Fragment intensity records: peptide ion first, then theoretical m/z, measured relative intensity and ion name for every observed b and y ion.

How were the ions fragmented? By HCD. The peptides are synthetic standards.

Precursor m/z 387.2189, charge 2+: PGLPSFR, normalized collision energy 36
{155.081, 999} <b2>,
{175.119, 290} <y1>,
{253.640, 50} <y4 2+>,
{268.166, 60} <b3>,
{322.187, 60} <y2>,
{409.219, 100} <y3>,
{506.272, 919} <y4>,
{619.356, 100} <y5>,
{676.378, 519} <y6>

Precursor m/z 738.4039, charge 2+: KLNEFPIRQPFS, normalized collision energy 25
{242.186, 120} <b2>,
{253.118, 30} <y2>,
{350.171, 200} <y3>,
{356.229, 60} <b3>,
{422.737, 10} <y7 2+>,
{478.230, 40} <y4>,
{485.272, 130} <b4>,
{499.793, 20} <b8 2+>,
{563.822, 110} <b9 2+>,
{612.348, 80} <b10 2+>,
{632.340, 330} <b5>,
{634.331, 160} <y5>,
{674.356, 20} <y11 2+>,
{685.883, 460} <b11 2+>,
{729.393, 260} <b6>,
{747.415, 50} <y6>,
{842.477, 60} <b7>,
{844.468, 999} <y7>,
{991.536, 320} <y8>,
{998.578, 80} <b8>,
{1120.579, 110} <y9>,
{1126.637, 120} <b9>,
{1234.621, 300} <y10>,
{1347.706, 100} <y11>

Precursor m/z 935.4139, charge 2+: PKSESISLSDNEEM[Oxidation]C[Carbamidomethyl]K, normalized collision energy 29
{147.113, 70} <y1>,
{226.155, 999} <b2>,
{307.143, 420} <y2>,
{313.187, 330} <b3>,
{442.230, 260} <b4>,
{454.179, 380} <y3>,
{529.262, 270} <b5>,
{583.221, 300} <y4>,
{642.346, 739} <b6>,
{712.264, 90} <y5>,
{729.378, 320} <b7>,
{826.307, 310} <y6>,
{842.462, 529} <b8>,
{886.888, 260} <y15 2+>,
{929.494, 150} <b9>,
{941.334, 260} <y7>,
{1028.366, 809} <y8>,
{1044.521, 240} <b10>,
{1141.450, 350} <y9>,
{1158.564, 110} <b11>,
{1228.482, 949} <y10>,
{1287.606, 140} <b12>,
{1341.566, 250} <y11>,
{1416.649, 170} <b13>,
{1428.598, 260} <y12>,
{1557.641, 90} <y13>,
{1644.673, 440} <y14>

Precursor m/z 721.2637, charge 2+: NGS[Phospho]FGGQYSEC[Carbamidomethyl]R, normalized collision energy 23
{172.072, 70} <b2>,
{175.119, 150} <y1>,
{335.150, 180} <y2>,
{339.070, 280} <b3>,
{464.192, 170} <y3>,
{543.160, 60} <b5>,
{551.224, 669} <y4>,
{552.232, 310} <y9 2+>,
{635.732, 70} <y10 2+>,
{714.288, 689} <y5>,
{728.240, 90} <b7>,
{842.346, 220} <y6>,
{891.303, 70} <b8>,
{899.368, 480} <y7>,
{956.389, 999} <y8>,
{1103.458, 599} <y9>

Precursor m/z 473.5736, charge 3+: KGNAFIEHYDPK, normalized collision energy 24
{244.166, 519} <y2>,
{449.233, 60} <b8 2+>,
{518.272, 10} <b5>,
{530.764, 10} <b9 2+>,
{588.278, 999} <b10 2+>,
{631.356, 20} <b6>,
{645.809, 10} <y11 2+>,
{760.399, 30} <b7>

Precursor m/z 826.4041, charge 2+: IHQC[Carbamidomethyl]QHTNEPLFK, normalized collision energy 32
{147.113, 180} <y1>,
{251.150, 999} <b2>,
{294.181, 569} <y2>,
{379.209, 340} <b3>,
{407.265, 70} <y3>,
{504.318, 609} <y4>,
{510.227, 50} <b8 2+>,
{539.240, 50} <b4>,
{574.749, 260} <b9 2+>,
{623.275, 360} <b10 2+>,
{633.361, 40} <y5>,
{667.298, 110} <b5>,
{679.817, 150} <b11 2+>,
{701.333, 100} <y11 2+>,
{747.404, 80} <y6>,
{769.862, 380} <y12 2+>,
{804.357, 110} <b6>,
{848.451, 170} <y7>,
{905.405, 50} <b7>,
{985.510, 150} <y8>,
{1019.448, 60} <b8>,
{1113.569, 60} <y9>,
{1148.490, 230} <b9>,
{1245.543, 30} <b10>,
{1273.599, 160} <y10>,
{1358.627, 60} <b11>,
{1401.658, 120} <y11>

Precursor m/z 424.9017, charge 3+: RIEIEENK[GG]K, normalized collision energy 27
{147.113, 80} <y1>,
{200.121, 30} <b3 2+>,
{270.192, 100} <b2>,
{316.672, 10} <y4 2+>,
{321.184, 20} <b5 2+>,
{389.251, 110} <y2>,
{399.235, 999} <b3>,
{503.294, 200} <y3>,
{512.319, 759} <b4>,
{632.336, 290} <y4>,
{641.362, 330} <b5>,
{761.379, 140} <y5>,
{770.404, 80} <b6>,
{884.447, 20} <b7>

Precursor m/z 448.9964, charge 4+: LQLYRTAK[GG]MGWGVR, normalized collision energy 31
{175.119, 200} <y1>,
{242.150, 300} <b2>,
{259.148, 20} <y4 2+>,
{274.187, 60} <y2>,
{331.209, 729} <y3>,
{353.179, 20} <y6 2+>,
{423.745, 40} <b7 2+>,
{474.248, 40} <y7 2+>,
{488.259, 30} <b11 3+>,
{517.288, 589} <y4>,
{517.945, 30} <y12 3+>,
{518.297, 150} <b4>,
{560.631, 40} <y13 3+>,
{574.310, 999} <y5>,
{610.334, 20} <b9 2+>,
{638.341, 140} <y10 2+>,
{638.845, 100} <b10 2+>,
{674.398, 20} <b5>,
{705.350, 470} <y6>,
{719.872, 460} <y11 2+>,
{776.414, 70} <y12 2+>,
{840.444, 30} <y13 2+>,
{846.483, 20} <b7>,
{947.488, 30} <y7>

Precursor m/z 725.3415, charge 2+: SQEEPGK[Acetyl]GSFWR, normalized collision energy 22
{175.119, 40} <y1>,
{216.098, 300} <b2>,
{345.140, 180} <b3>,
{361.198, 30} <y2>,
{474.183, 410} <b4>,
{488.754, 180} <y8 2+>,
{508.267, 30} <y3>,
{553.275, 30} <y9 2+>,
{595.299, 30} <y4>,
{617.796, 90} <y10 2+>,
{628.257, 10} <b6>,
{652.320, 190} <y5>,
{681.826, 20} <y11 2+>,
{798.363, 100} <b7>,
{822.426, 20} <y6>,
{855.384, 20} <b8>,
{879.447, 40} <y7>,
{942.416, 20} <b9>,
{976.500, 999} <y8>,
{1089.485, 20} <b10>,
{1105.542, 160} <y9>,
{1234.585, 220} <y10>,
{1275.564, 30} <b11>

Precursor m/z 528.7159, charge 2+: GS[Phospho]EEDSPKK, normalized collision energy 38
{147.113, 999} <y1>,
{275.208, 280} <y2>,
{372.261, 589} <y3>,
{459.293, 679} <y4>,
{574.320, 649} <y5>,
{703.362, 969} <y6>,
{832.405, 110} <y7>

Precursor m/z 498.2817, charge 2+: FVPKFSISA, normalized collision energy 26
{177.087, 150} <y2>,
{247.144, 260} <b2>,
{375.213, 529} <y7 2+>,
{524.271, 20} <y5>,
{652.366, 20} <y6>,
{706.392, 10} <b6>,
{749.419, 999} <y7>,
{819.476, 30} <b7>

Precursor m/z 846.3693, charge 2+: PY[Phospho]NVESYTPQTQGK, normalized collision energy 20
{204.134, 180} <y2>,
{341.090, 160} <b2>,
{433.241, 150} <y4>,
{455.133, 160} <b3>,
{554.201, 400} <b4>,
{658.352, 999} <y6>,
{683.244, 599} <b5>,
{759.400, 509} <y7>,
{770.276, 80} <b6>,
{922.463, 150} <y8>,
{933.339, 310} <b7>,
{1009.495, 559} <y9>,
{1034.387, 519} <b8>,
{1138.537, 480} <y10>,
{1259.498, 60} <b10>,
{1351.649, 60} <y12>,
{1488.604, 70} <b12>,
{1545.626, 50} <b13>

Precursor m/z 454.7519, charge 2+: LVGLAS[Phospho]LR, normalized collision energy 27
{175.119, 70} <y1>,
{213.160, 440} <b2>,
{270.181, 150} <b3>,
{288.203, 100} <y2>,
{320.165, 20} <y5 2+>,
{398.210, 60} <y7 2+>,
{526.238, 80} <y4>,
{639.323, 40} <y5>,
{696.344, 999} <y6>,
{795.412, 130} <y7>